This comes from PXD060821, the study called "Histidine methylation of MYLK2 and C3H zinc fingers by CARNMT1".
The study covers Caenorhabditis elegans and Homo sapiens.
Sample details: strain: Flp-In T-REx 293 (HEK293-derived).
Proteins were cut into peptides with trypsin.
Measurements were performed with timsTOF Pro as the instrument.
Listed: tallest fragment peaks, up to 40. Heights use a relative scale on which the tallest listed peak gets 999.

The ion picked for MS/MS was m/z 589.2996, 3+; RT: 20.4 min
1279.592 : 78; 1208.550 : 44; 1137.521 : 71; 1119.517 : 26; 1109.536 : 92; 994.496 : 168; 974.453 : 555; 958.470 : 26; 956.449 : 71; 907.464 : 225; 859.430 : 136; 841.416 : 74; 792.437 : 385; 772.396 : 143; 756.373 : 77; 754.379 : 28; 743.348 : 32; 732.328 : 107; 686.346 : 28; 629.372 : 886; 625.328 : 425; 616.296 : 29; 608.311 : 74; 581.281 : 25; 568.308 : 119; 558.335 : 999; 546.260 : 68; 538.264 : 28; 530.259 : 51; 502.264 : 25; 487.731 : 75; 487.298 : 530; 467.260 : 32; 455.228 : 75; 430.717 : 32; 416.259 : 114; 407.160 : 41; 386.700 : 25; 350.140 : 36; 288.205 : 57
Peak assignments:
ion	m/z
y5	558.335
y6	629.372
b9	974.453
y4	487.298
b6	625.328
y7	792.437
y8	907.464
y9	994.496
b7	772.396
b8	859.430
b5	568.308
y3	416.259
b12	1279.592
b9++	487.731
b4	455.228
b6-NH3	608.311
b8-H2O	841.416
b10	1137.521
b9-H2O	956.449
y2	288.205
internal PDLGF	530.259
b11	1208.550
b7-H2O	754.379
b10-H2O	1119.517
b7++	386.700
Ranking: {"KNPDLGFSDYAAAQLR": 0.99}
Formula: C78H120N22O25
Cleavages seen: 11 of 15
Organism: Homo sapiens
Residues whose order the peaks leave open: K1-D4, L15-R16